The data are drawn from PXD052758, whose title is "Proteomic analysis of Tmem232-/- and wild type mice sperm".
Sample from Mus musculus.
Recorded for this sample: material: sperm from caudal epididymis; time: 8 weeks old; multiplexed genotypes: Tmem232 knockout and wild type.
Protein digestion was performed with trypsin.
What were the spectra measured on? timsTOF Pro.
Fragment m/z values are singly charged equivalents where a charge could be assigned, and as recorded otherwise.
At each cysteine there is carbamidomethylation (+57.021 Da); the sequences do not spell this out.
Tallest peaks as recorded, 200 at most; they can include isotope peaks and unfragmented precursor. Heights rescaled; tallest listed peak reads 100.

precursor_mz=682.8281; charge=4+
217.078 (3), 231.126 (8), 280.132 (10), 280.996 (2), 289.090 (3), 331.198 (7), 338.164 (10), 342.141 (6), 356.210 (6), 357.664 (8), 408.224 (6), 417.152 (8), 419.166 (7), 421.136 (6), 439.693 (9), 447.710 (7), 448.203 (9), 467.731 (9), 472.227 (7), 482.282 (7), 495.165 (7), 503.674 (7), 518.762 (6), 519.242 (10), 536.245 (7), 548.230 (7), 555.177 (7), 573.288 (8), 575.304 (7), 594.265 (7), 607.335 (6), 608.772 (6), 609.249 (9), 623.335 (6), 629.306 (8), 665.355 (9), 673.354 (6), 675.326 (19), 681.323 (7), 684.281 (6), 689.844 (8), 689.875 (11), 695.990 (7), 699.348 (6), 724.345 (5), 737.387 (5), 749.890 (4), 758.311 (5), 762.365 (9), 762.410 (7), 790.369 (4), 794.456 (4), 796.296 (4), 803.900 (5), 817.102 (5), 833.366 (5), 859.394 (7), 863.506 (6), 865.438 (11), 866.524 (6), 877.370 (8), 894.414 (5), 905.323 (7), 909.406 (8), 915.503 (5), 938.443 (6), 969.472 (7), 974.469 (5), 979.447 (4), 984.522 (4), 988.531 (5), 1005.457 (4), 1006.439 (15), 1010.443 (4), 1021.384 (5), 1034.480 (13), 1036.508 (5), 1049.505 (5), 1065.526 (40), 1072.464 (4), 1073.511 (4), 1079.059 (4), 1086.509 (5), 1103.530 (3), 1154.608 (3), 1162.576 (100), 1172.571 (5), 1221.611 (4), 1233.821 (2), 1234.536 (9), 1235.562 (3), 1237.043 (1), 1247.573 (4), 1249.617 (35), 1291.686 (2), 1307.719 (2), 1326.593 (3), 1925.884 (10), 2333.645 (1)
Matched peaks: 1065.526 (y10) | 1162.576 (y11) | 1249.617 (y12) | 575.304 (y16³⁺) | 675.326 (b6) | 338.164 (b6²⁺) | 762.365 (b7) | 877.370 (b8) | 1005.457 (b9) | 1010.443 (b19²⁺) | 894.414 (y8-NH3) | 447.710 (y8-NH3²⁺) | 573.288 (y11-NH3²⁺) | 689.844 (y13-H2O²⁺) | 803.900 (y15-H2O²⁺) | 1086.509 (b10-H2O) | 608.772 (b11-NH3²⁺)
Potential peptides:
1. YGGLHFSDQVEVFSPPGSDRASFTK (prob. 0.90)
Formula: C123H178N32O39
Calculated mass: 2727.2929 Da
Explained intensity: 36%
Cleavages seen: 8 of 24
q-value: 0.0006
Measured neutral mass: 2727.283 Da
Residues whose order the peaks leave open: Y1-F6, V10-F13, P16-D19, R20-K25